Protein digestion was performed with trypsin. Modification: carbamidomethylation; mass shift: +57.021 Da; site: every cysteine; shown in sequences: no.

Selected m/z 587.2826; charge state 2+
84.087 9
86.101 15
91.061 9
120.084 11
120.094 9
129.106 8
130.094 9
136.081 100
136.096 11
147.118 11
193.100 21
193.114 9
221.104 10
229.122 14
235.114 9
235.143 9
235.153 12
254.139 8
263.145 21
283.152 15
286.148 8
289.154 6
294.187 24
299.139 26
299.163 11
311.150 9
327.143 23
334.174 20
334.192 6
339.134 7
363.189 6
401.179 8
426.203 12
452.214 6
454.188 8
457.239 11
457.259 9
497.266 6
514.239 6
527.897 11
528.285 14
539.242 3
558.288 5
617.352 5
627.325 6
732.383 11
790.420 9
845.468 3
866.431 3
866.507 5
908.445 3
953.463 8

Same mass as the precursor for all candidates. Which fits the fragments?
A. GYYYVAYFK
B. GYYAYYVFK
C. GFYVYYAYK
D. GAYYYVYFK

Selected: A, GYYYVAYFK.

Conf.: 0.99
Assigned peaks: y2 294.187, a2 193.100, y4 528.285, y1 147.118, F immonium 120.084, y3 457.239, y6 790.420, y1-H2O 129.106, y7 953.463, y5 627.325